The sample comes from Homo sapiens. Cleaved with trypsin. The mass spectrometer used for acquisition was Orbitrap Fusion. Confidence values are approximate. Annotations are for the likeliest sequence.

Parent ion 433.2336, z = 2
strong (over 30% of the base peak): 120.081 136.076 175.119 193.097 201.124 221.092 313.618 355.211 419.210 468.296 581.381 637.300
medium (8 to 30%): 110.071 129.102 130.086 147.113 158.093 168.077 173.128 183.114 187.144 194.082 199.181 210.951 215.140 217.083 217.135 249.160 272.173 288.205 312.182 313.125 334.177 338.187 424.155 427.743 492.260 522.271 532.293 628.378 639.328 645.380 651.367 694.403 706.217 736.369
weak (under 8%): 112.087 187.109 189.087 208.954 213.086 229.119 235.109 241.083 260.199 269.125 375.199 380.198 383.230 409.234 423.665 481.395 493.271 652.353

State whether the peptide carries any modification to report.
Yes. Mods: oxidation on M6.

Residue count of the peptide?
Number of residues: 7.

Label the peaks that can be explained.
* 175.119 = y1
* 419.210 = y3
* 532.293 = y4
* 645.380 = y5
* 221.092 = b2
* 334.177 = b3
* 158.093 = y1-NH3
* 355.211 = y3-CH4SO
* 468.296 = y4-CH4SO
* 581.381 = y5-CH4SO
* 193.097 = a2
* 112.087 = Imm-R-NH3
* 136.076 = Imm-Y

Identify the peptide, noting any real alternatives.
GYLLPM[Oxidation]R [95%]

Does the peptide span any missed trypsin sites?
Missed sites: 0.

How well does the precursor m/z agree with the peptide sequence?
The error is -0.1 ppm relative to the theoretical m/z of 433.2337.

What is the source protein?
Synaptotagmin-like protein 4 (SYTL4, Q96C24), residues 553 to 559.